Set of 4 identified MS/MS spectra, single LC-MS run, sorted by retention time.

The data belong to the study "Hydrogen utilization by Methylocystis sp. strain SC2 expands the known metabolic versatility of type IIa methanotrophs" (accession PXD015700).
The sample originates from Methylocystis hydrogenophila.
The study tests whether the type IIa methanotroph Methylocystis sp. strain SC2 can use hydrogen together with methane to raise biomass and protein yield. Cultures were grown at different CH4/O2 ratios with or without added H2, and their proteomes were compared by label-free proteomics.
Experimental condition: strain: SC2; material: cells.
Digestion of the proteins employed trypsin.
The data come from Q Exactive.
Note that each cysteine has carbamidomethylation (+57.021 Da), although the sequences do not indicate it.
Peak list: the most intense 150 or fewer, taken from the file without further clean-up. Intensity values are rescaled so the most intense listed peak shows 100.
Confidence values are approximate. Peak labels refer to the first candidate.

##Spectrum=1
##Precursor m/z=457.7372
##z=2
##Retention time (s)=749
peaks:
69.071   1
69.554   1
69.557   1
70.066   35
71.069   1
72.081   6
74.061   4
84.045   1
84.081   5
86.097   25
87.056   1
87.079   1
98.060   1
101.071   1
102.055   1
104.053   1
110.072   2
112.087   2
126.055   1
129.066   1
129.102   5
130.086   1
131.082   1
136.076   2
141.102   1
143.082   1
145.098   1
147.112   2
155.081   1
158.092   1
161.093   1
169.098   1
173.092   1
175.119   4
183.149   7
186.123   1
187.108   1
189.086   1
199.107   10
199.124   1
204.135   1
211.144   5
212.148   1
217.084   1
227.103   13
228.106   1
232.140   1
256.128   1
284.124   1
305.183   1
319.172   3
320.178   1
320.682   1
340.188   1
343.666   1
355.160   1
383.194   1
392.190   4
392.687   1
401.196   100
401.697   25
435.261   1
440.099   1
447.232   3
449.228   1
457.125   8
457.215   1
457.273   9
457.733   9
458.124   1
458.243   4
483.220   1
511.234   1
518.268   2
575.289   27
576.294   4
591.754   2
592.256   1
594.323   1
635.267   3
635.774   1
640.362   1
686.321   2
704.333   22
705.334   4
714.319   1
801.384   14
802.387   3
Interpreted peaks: 175.119 y1, 232.140 y2, 319.172 y3, 447.232 y4, 518.268 y5, 575.289 y6, 704.333 y7, 801.384 y8, 401.196 y8^2, 211.144 b2, 340.188 b3, 158.092 y1-NH3, 686.321 y7-H2O, 343.666 y7-H2O^2, 392.190 y8-H2O^2, 183.149 a2, 449.228 parent-NH3^2, 129.066 int(GA), 199.107 int(PE-CO), 227.103 int(PE), 284.124 int(PEG), 355.160 int(PEGA), 483.220 int(PEGAQ), 70.066 immonium P, 84.045 immonium E-H2O, 86.097 immonium L/I, 101.071 immonium Q, 102.055 immonium E, 112.087 immonium R-NH3, 71.069 immonium P isotope, 212.148 b2 isotope, 228.106 int(PE) isotope, 320.178 y3 isotope, 392.687 y8-H2O^2 isotope, 401.697 y8^2 isotope, 576.294 y6 isotope, 705.334 y7 isotope, 802.387 y8 isotope
Match: IPEGAQSGR [0.99]
Modifications: none; Matched intensity: 79%; Bond coverage: 8 of 8

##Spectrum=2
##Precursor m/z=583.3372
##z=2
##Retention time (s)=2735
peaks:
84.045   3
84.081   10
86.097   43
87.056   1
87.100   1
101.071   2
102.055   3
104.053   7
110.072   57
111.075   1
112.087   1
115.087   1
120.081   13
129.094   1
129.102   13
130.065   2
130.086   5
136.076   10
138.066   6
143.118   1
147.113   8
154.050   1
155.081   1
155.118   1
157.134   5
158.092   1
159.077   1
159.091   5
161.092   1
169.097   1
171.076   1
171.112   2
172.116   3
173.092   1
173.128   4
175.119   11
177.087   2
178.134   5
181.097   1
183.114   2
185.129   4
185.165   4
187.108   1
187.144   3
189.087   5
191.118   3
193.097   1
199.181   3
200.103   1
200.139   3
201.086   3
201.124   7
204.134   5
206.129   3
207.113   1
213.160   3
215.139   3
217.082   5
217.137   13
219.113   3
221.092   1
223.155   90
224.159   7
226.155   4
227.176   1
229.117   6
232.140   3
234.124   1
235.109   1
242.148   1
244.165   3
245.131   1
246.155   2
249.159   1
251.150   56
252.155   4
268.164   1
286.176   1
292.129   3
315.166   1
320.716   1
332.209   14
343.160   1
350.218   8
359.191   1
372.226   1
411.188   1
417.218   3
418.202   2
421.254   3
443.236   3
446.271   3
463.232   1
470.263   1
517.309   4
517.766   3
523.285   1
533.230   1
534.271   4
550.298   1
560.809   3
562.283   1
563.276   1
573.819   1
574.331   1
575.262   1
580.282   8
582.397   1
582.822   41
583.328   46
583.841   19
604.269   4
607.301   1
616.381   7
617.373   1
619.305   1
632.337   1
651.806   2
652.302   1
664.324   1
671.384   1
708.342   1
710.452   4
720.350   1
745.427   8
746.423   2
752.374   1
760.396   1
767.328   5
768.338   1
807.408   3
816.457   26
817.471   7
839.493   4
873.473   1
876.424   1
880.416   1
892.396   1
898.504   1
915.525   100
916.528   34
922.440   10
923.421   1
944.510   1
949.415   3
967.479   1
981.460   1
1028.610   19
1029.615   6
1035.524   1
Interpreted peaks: 175.119 y1, 246.155 y2, 446.271 y4, 517.309 y5, 616.381 y6, 745.427 y7, 816.457 y8, 915.525 y9, 1028.610 y10, 251.150 b2, 350.218 b3, 421.254 b4, 550.298 b5, 158.092 y1-NH3, 898.504 y9-NH3, 332.209 b3-H2O, 223.155 a2, 574.331 parent-H2O^2, 143.118 int(VA-CO), 157.134 int(AL-CO), 159.077 int(SA), 171.112 int(VA), 173.092 int(AE-CO), 173.128 int(LS-CO), 183.114 int(LS-H2O), 185.129 int(AL), 185.165 int(IV-CO), 201.086 int(AE), 201.124 int(LS), 213.160 int(IV), 229.117 int(EV), 84.045 immonium E-H2O, 86.097 immonium L/I, 102.055 immonium E, 110.072 immonium H, 112.087 immonium R-NH3, 87.100 immonium L/I isotope, 111.075 immonium H isotope, 224.159 a2 isotope, 252.155 b2 isotope, 916.528 y9 isotope, 1029.615 y10 isotope
Match: HIVAEVALSAR [0.99]
Modifications: none; Matched intensity: 59%; Bond coverage: 9 of 10

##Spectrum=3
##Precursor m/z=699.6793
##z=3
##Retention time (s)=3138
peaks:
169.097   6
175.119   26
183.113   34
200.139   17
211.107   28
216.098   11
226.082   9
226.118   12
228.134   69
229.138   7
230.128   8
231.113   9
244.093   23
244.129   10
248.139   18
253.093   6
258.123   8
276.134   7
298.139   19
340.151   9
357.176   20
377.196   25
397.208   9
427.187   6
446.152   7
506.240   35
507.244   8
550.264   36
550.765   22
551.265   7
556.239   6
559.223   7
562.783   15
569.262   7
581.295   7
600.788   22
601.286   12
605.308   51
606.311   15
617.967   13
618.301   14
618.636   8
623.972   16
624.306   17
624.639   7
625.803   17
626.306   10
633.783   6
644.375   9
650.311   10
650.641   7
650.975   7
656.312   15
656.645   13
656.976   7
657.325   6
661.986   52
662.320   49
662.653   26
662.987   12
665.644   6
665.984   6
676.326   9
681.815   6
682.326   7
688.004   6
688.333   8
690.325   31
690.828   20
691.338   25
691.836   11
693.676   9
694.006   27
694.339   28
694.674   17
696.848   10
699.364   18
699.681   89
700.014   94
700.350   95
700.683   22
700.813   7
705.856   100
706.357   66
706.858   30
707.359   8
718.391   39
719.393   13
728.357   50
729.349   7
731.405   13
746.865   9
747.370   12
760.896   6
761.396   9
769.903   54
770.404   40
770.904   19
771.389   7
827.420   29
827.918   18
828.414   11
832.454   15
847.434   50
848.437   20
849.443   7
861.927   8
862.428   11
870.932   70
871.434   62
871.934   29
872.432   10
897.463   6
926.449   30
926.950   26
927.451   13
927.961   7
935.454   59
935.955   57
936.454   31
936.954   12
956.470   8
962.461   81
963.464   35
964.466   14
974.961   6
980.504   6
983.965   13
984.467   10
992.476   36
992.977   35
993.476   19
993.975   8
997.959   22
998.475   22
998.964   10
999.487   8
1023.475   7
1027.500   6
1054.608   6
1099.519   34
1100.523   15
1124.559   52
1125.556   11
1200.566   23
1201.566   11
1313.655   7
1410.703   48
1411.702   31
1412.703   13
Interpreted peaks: 175.119 y1, 377.196 y3, 506.240 y4, 605.308 y5, 718.391 y6, 847.434 y7, 962.461 y8, 1099.519 y9, 550.264 y9^2, 1200.566 y10, 600.788 y10^2, 1313.655 y11, 657.325 y11^2, 1410.703 y12, 705.856 y12^2, 769.903 y13^2, 827.420 y14^2, 870.932 y15^2, 935.454 y16^2, 623.972 y16^3, 992.476 y17^2, 661.986 y17^3, 228.134 b2, 357.176 b3, 897.463 b8, 625.803 b11^2, 690.325 b12^2, 746.865 b13^2, 696.848 y12-H2O^2, 760.896 y13-H2O^2, 761.396 y13-NH3^2, 861.927 y15-H2O^2, 926.449 y16-H2O^2, 983.965 y17-NH3^2, 211.107 b2-NH3, 340.151 b3-NH3, 980.504 b9-H2O, 681.815 b12-NH3^2, 200.139 a2, 693.676 parent-H2O^3, 694.006 parent-NH3^3, 699.681 parent^3, 216.098 int(NE-CO), 226.082 int(NE-H2O), 244.093 int(NE), 244.129 int(DK), 253.093 int(HD), 446.152 int(NESD), 229.138 b2 isotope, 507.244 y4 isotope, 550.765 y9^2 isotope, 551.265 y9^2 2nd isotope, 601.286 y10^2 isotope, 606.311 y5 isotope, 624.306 y16^3 isotope, 624.639 y16^3 2nd isotope, 626.306 b11^2 isotope, 662.320 y17^3 isotope, 662.653 y17^3 2nd isotope, 662.987 y17^3 3rd isotope, 690.828 b12^2 isotope, 694.339 parent-NH3^3 isotope, 694.674 parent-NH3^3 2nd isotope, 700.014 parent^3 isotope, 700.350 parent^3 2nd isotope, 700.683 parent^3 3rd isotope, 706.357 y12^2 isotope, 706.858 y12^2 2nd isotope, 707.359 y12^2 3rd isotope, 719.393 y6 isotope, 747.370 b13^2 isotope, 770.404 y13^2 isotope, 770.904 y13^2 2nd isotope, 827.918 y14^2 isotope, 828.414 y14^2 2nd isotope, 848.437 y7 isotope, 849.443 y7 2nd isotope, 862.428 y15-H2O^2 isotope, 871.434 y15^2 isotope, 871.934 y15^2 2nd isotope, 872.432 y15^2 3rd isotope, 926.950 y16-H2O^2 isotope, 927.451 y16-H2O^2 2nd isotope, 927.961 y16-H2O^2 3rd isotope, 935.955 y16^2 isotope, 936.454 y16^2 2nd isotope, 936.954 y16^2 3rd isotope, 963.464 y8 isotope, 964.466 y8 2nd isotope, 984.467 y17-NH3^2 isotope, 992.977 y17^2 isotope, 993.476 y17^2 2nd isotope, 993.975 y17^2 3rd isotope, 1100.523 y9 isotope, 1201.566 y10 isotope, 1411.702 y12 isotope, 1412.703 y12 2nd isotope
Match: LNESDKPLTHDELVEAMR [0.99]
Modifications: none; Matched intensity: 80%; Bond coverage: 16 of 17
Looks chimeric with: QFPAEVPETPER (2+), giving 276.134 b2, 728.357 y6, 956.470 y8, 1027.500 y9, 1124.559 y10

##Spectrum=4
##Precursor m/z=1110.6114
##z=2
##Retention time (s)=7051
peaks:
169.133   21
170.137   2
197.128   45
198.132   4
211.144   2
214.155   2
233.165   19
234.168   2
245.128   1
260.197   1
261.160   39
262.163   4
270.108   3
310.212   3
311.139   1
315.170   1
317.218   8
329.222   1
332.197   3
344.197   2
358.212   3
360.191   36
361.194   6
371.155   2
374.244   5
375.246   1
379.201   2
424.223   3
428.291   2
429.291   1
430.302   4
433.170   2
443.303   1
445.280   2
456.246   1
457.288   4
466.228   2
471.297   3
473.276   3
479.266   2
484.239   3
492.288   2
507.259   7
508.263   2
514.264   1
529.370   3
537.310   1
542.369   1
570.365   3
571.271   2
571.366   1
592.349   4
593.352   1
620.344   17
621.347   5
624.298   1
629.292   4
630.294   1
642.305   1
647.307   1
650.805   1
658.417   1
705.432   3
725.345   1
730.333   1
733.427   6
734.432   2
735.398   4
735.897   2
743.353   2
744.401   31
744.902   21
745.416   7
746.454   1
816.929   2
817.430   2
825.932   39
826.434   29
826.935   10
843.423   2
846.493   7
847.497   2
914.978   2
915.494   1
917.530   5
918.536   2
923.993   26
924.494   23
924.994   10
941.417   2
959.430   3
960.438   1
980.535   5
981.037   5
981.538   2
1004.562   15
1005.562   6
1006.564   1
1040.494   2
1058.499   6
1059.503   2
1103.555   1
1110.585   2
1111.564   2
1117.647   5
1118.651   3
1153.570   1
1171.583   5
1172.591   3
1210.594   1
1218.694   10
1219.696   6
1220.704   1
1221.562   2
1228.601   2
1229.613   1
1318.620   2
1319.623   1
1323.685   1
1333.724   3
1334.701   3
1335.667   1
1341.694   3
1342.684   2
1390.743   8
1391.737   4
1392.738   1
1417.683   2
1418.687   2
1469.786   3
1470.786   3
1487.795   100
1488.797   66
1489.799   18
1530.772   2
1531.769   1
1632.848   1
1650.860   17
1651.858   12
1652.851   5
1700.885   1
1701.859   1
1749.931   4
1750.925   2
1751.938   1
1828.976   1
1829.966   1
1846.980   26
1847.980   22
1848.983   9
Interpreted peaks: 260.197 y2, 317.218 y3, 430.302 y4, 529.370 y5, 658.417 y6, 846.493 y8, 917.530 y9, 1004.562 y10, 1117.647 y11, 1218.694 y12, 1333.724 y13, 1390.743 y14, 1487.795 y15, 744.401 y15^2, 1650.860 y16, 825.932 y16^2, 1749.931 y17, 1846.980 y18, 923.993 y18^2, 980.535 y19^2, 261.160 b2, 374.244 b3, 471.297 b4, 570.365 b5, 733.427 b6, 1469.786 y15-H2O, 735.398 y15-H2O^2, 1632.848 y16-H2O, 816.929 y16-H2O^2, 1828.976 y18-H2O, 233.165 a2, 443.303 a4, 542.369 a5, 705.432 a6, 169.133 int(PV-CO), 197.128 int(PV), 211.144 int(IP), 270.108 int(PGD), 310.212 int(IPV), 360.191 int(PVY), 371.155 int(PGDT), 433.170 int(YPGD), 473.276 int(IPVY), 484.239 int(PGDTL), 514.264 int(PVYPG), 571.271 int(PGDTLS), 629.292 int(PVYPGD), 170.137 int(PV-CO) isotope, 198.132 int(PV) isotope, 234.168 a2 isotope, 262.163 b2 isotope, 361.194 int(PVY) isotope, 375.246 b3 isotope, 571.366 b5 isotope, 630.294 int(PVYPGD) isotope, 734.432 b6 isotope, 735.897 y15-H2O^2 isotope, 744.902 y15^2 isotope, 817.430 y16-H2O^2 isotope, 826.434 y16^2 isotope, 826.935 y16^2 2nd isotope, 847.497 y8 isotope, 918.536 y9 isotope, 924.494 y18^2 isotope, 924.994 y18^2 2nd isotope, 981.037 y19^2 isotope, 981.538 y19^2 2nd isotope, 1005.562 y10 isotope, 1006.564 y10 2nd isotope, 1118.651 y11 isotope, 1219.696 y12 isotope, 1220.704 y12 2nd isotope, 1391.737 y14 isotope, 1392.738 y14 2nd isotope, 1470.786 y15-H2O isotope, 1488.797 y15 isotope, 1489.799 y15 2nd isotope, 1651.858 y16 isotope, 1652.851 y16 2nd isotope, 1750.925 y17 isotope, 1751.938 y17 2nd isotope, 1829.966 y18-H2O isotope, 1847.980 y18 isotope, 1848.983 y18 2nd isotope
Match: FLIPVYPGDTLSATSEVIGLK [0.99]
Modifications: none; Matched intensity: 85%; Bond coverage: 17 of 20